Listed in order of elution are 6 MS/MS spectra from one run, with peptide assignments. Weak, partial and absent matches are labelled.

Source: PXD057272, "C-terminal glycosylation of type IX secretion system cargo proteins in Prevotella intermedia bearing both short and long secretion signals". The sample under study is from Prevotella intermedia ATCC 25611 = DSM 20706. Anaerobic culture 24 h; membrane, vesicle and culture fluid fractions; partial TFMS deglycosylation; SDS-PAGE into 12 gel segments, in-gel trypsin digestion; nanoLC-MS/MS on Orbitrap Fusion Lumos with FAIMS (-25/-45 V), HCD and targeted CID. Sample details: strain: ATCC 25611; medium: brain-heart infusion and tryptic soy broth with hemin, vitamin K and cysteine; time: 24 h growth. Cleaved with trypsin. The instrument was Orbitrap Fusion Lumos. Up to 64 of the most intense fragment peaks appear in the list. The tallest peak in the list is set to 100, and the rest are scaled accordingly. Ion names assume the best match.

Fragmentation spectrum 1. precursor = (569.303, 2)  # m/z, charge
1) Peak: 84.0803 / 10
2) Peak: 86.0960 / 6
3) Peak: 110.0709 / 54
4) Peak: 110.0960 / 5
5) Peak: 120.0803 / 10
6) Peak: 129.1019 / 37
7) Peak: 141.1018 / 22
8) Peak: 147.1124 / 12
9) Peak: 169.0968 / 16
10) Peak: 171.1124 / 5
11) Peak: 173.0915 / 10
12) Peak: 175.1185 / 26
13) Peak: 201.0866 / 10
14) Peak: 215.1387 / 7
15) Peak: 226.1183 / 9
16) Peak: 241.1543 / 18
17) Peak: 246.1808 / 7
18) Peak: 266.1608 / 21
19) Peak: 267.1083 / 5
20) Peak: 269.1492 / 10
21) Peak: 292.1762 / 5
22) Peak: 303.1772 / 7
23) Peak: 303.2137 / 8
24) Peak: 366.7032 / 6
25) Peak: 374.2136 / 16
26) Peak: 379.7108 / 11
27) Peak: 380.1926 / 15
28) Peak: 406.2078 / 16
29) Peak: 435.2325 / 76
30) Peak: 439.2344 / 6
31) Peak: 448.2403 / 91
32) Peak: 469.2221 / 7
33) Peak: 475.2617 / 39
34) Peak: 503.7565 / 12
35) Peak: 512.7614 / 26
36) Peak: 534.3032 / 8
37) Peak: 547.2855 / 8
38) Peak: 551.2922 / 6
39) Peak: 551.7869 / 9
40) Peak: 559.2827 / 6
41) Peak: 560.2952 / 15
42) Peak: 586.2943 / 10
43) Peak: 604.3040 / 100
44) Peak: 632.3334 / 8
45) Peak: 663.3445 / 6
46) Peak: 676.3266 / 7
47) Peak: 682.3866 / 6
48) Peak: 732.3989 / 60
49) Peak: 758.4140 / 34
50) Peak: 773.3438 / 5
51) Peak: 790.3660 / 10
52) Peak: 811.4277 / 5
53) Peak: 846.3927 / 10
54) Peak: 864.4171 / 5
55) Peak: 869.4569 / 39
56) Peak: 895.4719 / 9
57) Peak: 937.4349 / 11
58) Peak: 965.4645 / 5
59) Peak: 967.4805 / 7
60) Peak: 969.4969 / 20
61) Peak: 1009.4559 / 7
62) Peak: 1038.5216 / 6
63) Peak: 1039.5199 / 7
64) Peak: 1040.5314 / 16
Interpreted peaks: 84.0803 immonium K-NH3 | 86.0960 immonium L/I | 110.0709 immonium H | 173.0915 internal-TA | 175.1185 y(1) | 241.1543 a(2) | 266.1608 internal-HK | 267.1083 internal-EH | 269.1492 b(2) | 303.1772 y(3) | 366.7032 y(7)++ | 374.2136 y(4) | 406.2078 b(3) | 435.2325 y(8)++ | 475.2617 y(5) | 534.3032 b(4) | 560.2952 precursor-H2O++ | 586.2943 y(6)-H2O | 604.3040 y(6) | 663.3445 b(5) | 732.3989 y(7) | 869.4569 y(8)
Peptide: [Delta:H(2)C(2)]-LEHKETAAGR (70%)

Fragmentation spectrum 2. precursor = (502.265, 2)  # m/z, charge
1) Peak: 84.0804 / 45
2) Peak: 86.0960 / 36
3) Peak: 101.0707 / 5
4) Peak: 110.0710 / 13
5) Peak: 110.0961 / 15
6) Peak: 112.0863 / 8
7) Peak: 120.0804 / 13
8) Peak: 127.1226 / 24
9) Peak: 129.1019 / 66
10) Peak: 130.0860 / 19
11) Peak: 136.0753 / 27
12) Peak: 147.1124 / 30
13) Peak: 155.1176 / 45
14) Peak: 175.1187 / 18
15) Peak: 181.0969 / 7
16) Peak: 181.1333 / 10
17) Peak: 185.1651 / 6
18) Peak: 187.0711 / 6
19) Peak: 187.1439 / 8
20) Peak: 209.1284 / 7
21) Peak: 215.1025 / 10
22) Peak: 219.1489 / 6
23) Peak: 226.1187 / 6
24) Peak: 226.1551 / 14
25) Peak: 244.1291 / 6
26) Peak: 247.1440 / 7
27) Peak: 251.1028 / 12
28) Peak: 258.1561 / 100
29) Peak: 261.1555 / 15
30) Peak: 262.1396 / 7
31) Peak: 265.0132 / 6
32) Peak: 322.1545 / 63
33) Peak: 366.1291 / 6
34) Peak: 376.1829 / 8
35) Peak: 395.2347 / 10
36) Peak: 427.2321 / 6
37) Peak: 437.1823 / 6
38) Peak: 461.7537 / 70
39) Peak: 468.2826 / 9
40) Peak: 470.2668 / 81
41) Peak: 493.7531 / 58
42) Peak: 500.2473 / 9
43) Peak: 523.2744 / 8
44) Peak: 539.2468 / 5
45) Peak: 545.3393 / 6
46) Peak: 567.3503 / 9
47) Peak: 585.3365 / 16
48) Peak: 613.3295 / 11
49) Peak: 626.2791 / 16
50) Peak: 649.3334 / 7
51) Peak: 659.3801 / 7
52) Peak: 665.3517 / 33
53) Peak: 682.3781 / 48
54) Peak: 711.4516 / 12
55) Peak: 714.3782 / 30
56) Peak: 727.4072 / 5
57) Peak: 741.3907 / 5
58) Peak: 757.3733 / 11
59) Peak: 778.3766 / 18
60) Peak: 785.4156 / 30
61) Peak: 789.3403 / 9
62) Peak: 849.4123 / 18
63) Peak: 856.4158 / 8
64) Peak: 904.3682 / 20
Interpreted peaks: 84.0804 immonium K-NH3 | 86.0960 immonium L/I | 112.0863 immonium R-NH3 | 127.1226 a(1) | 155.1176 b(1) | 175.1187 y(1) | 209.1284 b(2)-NH3 | 226.1551 b(2) | 258.1561 y(2)-CH4SO | 322.1545 y(2) | 437.1823 y(3) | 468.2826 b(4) | 470.2668 precursor-CH4SO++ | 493.7531 precursor-NH3++ | 567.3503 b(5) | 585.3365 y(5)-CH4SO | 649.3334 y(5) | 665.3517 b(6)-NH3 | 682.3781 b(6) | 714.3782 y(6)-CH4SO | 778.3766 y(6) | 785.4156 y(7)-CH4SO | 849.4123 y(7)
Peptide: [Delta:H(2)C(2)]-KAELVDM[Oxidation]R (85%)

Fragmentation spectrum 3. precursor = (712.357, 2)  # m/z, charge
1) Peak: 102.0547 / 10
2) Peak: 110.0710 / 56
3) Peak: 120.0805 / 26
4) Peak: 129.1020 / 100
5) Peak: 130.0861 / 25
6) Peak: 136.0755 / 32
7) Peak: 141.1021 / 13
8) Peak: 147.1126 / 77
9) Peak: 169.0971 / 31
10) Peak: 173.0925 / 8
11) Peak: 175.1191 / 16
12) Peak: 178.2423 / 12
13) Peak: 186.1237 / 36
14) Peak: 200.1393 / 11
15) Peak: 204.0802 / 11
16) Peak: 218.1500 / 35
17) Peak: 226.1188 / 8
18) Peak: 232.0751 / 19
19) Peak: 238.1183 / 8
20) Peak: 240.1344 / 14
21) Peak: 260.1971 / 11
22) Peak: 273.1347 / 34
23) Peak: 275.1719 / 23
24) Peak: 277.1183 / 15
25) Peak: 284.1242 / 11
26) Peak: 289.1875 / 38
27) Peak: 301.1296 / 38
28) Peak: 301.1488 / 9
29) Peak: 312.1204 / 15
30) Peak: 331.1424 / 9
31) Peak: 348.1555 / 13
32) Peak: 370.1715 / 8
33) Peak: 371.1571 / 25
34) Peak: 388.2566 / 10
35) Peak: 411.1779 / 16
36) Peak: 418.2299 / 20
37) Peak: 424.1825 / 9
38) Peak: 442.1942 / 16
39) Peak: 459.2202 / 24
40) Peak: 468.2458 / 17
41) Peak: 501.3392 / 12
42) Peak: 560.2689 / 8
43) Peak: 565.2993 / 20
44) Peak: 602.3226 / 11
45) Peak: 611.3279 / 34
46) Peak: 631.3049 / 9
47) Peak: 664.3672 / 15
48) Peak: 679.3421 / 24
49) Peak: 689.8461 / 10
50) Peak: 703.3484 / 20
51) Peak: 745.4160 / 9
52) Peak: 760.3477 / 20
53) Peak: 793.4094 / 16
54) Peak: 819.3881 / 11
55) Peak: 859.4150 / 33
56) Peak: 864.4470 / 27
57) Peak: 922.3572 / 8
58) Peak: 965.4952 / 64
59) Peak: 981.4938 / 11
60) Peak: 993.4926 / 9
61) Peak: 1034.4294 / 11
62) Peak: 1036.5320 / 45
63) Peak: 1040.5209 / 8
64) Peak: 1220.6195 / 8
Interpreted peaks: 102.0547 immonium E | 120.0805 immonium F | 129.1020 y(1)-H2O | 130.0861 y(1)-NH3 | 147.1126 y(1) | 173.0925 internal-AT | 200.1393 y(2)-H2O | 218.1500 y(2) | 277.1183 internal-FE | 289.1875 y(3) | 301.1488 internal-DK[Carbamidomethyl] | 348.1555 internal-FEA | 370.1715 b(3)-H2O | 371.1571 b(3)-NH3 | 418.2299 y(4) | 442.1942 b(4)-NH3 | 459.2202 b(4) | 560.2689 b(5) | 565.2993 y(5) | 602.3226 y(11)-H2O++ | 611.3279 y(11)++ | 631.3049 b(6) | 664.3672 y(6) | 703.3484 precursor-H2O++ | 760.3477 b(7) | 793.4094 y(7) | 859.4150 b(8) | 864.4470 y(8) | 965.4952 y(9) | 1036.5320 y(10)
Peptide: SDK[Carbamidomethyl]ATAEVFEAAK (75%)

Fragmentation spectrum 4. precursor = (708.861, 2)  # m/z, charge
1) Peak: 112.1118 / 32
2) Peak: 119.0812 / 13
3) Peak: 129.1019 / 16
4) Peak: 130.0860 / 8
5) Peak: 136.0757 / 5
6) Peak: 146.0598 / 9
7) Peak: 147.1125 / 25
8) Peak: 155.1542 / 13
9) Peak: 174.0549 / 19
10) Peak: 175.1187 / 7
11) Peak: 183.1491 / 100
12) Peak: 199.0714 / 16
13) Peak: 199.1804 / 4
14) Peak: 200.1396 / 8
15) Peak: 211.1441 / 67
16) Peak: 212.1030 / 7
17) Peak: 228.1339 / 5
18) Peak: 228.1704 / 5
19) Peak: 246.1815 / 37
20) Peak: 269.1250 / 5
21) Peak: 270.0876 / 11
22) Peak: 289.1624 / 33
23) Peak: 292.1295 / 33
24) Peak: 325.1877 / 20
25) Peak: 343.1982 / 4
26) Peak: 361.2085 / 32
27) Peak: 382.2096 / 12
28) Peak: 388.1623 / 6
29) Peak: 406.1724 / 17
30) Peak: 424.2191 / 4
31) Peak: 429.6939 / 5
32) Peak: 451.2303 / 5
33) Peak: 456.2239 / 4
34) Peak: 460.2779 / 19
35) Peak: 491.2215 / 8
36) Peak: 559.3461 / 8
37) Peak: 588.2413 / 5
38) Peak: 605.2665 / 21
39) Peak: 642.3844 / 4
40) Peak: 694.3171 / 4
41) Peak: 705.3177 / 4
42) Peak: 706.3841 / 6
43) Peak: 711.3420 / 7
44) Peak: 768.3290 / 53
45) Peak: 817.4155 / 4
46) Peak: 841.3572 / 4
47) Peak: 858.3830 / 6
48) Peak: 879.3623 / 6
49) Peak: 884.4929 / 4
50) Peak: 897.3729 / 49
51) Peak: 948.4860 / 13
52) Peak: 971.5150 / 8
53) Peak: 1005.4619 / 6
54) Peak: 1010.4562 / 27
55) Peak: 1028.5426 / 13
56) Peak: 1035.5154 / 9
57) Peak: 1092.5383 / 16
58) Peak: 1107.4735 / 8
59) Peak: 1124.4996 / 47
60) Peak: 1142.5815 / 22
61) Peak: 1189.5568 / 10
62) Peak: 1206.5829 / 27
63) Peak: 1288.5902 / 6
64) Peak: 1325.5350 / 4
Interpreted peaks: 112.1118 a(1) | 129.1019 y(1)-H2O | 130.0860 y(1)-NH3 | 147.1125 y(1) | 183.1491 a(2) | 211.1441 b(2) | 228.1704 y(2)-H2O | 246.1815 y(2) | 325.1877 b(3) | 343.1982 y(3)-H2O | 361.2085 y(3) | 382.2096 b(4) | 451.2303 b(5)-H2O | 460.2779 y(4) | 559.3461 y(5) | 642.3844 y(6)-CH4SO | 694.3171 b(7)-NH3 | 706.3841 y(6) | 711.3420 b(7) | 817.4155 y(7)-NH3 | 841.3572 b(8)-NH3 | 858.3830 b(8) | 948.4860 y(8) | 971.5150 y(9)-CH4SO | 1028.5426 y(10)-CH4SO | 1035.5154 y(9) | 1092.5383 y(10) | 1142.5815 y(11)-CH4SO | 1189.5568 y(11)-NH3 | 1206.5829 y(11)
Peptide: [Delta:H(2)C(2)]-LANGSNQM[Oxidation]VVDVK (70%)

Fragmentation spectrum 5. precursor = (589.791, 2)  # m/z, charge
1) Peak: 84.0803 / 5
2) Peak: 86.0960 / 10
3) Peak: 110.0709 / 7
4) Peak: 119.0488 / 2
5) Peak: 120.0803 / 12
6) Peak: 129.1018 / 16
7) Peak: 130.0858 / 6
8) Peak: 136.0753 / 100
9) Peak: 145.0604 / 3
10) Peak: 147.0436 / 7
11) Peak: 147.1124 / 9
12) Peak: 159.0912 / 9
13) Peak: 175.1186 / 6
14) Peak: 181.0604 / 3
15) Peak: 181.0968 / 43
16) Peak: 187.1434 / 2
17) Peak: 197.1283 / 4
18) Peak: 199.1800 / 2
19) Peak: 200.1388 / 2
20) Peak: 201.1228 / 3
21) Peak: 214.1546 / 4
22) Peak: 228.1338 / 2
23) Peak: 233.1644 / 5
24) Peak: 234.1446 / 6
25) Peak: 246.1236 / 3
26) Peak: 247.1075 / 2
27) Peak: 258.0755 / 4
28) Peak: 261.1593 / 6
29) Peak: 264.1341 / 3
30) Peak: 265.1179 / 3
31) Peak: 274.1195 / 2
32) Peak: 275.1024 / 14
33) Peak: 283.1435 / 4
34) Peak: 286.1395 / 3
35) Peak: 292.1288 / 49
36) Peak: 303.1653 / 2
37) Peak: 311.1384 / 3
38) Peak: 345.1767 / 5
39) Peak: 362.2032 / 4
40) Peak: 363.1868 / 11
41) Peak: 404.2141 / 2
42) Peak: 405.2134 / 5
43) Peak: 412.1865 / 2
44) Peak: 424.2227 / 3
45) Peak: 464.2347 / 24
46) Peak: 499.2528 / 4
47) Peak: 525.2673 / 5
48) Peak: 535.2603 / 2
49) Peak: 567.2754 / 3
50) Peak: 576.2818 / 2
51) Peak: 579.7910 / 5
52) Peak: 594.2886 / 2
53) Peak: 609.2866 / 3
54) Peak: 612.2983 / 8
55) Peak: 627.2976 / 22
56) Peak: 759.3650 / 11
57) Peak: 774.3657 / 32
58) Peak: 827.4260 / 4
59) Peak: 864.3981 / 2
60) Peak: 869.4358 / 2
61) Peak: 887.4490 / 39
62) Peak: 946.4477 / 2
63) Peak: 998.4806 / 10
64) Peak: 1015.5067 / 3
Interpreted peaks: 84.0803 immonium K-NH3 | 86.0960 immonium L/I | 120.0803 immonium F | 129.1018 y(1)-H2O | 130.0858 y(1)-NH3 | 136.0753 immonium Y | 147.1124 y(1) | 233.1644 internal-IF-CO | 247.1075 internal-YT-H2O | 261.1593 internal-IF | 264.1341 a(2) | 265.1179 internal-YT | 274.1195 b(2)-H2O | 275.1024 b(2)-NH3 | 283.1435 internal-FY-CO | 292.1288 b(2) | 311.1384 internal-FY | 345.1767 y(3)-H2O | 363.1868 y(3) | 405.2134 b(3) | 412.1865 internal-FYT | 424.2227 internal-IFY | 464.2347 y(4) | 499.2528 y(8)-H2O++ | 525.2673 internal-IFYT | 609.2866 y(5)-H2O | 627.2976 y(5) | 774.3657 y(6) | 869.4358 y(7)-H2O | 887.4490 y(7) | 998.4806 y(8)-NH3 | 1015.5067 y(8)
Peptide: YQIFYTS[Formyl]TK (45%) or YQIFYTST[Formyl]K (40%)
These differ only in where the modification sits.

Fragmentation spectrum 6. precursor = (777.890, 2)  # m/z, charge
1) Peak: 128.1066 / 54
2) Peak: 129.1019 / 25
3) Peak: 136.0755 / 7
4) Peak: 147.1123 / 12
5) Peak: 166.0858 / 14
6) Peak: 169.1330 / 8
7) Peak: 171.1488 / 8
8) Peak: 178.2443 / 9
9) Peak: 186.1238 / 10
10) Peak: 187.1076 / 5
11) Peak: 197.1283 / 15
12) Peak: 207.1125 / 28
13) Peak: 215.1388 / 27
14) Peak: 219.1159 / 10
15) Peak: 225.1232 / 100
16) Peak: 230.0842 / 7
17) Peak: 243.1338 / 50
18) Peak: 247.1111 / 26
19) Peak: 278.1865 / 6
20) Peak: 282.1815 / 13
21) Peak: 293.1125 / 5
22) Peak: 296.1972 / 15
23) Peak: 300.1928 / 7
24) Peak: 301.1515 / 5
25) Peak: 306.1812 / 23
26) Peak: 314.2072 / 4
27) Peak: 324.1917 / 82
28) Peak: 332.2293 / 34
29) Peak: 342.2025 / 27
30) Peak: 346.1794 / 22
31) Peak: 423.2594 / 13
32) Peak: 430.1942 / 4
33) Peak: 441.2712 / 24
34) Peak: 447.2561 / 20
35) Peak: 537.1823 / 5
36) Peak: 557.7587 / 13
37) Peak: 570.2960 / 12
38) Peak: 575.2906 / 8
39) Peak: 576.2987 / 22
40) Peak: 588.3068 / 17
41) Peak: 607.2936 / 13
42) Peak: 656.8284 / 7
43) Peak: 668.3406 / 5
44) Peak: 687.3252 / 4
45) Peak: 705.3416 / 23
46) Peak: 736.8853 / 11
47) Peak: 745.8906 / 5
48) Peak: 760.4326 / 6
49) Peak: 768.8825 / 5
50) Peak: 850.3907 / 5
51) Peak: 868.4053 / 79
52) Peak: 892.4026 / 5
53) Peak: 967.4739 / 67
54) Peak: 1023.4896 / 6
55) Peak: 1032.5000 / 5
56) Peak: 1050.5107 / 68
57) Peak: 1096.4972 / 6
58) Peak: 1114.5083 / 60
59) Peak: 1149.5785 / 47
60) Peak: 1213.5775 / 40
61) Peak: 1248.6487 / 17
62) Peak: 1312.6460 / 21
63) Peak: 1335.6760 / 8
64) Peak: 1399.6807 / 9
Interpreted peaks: 128.1066 a(1) | 129.1019 y(1)-H2O | 136.0755 immonium Y | 147.1123 y(1) | 186.1238 internal-GK | 187.1076 internal-SV | 215.1388 a(2) | 219.1159 internal-VM[Oxidation]-CO | 225.1232 b(2)-H2O | 243.1338 b(2) | 247.1111 internal-VM[Oxidation] | 293.1125 internal-YE | 301.1515 internal-DGK | 314.2072 a(3) | 324.1917 b(3)-H2O | 332.2293 y(3) | 342.2025 b(3) | 346.1794 internal-VVM[Oxidation] | 423.2594 b(4)-H2O | 430.1942 internal-EDGK | 441.2712 b(4) | 447.2561 y(4) | 537.1823 internal-YEED | 557.7587 y(9)++ | 570.2960 b(5)-H2O | 575.2906 y(10)-CH4SO++ | 576.2987 y(5) | 588.3068 b(5) | 607.2936 y(10)++ | 656.8284 y(11)++ | 687.3252 y(6)-H2O | 705.3416 y(6) | 745.8906 precursor-CH4SO++ | 768.8825 precursor-H2O++ | 850.3907 y(7)-H2O | 868.4053 y(7) | 967.4739 y(8) | 1050.5107 y(9)-CH4SO | 1096.4972 y(9)-H2O | 1114.5083 y(9) | 1149.5785 y(10)-CH4SO | 1213.5775 y(10) | 1248.6487 y(11)-CH4SO | 1312.6460 y(11) | 1335.6760 y(12)-CH4SO | 1399.6807 y(12)
Peptide: [Acetyl]-LSVVM[Oxidation]VYEEDGKK (85%)
Molecular formula: C68H111N15O24S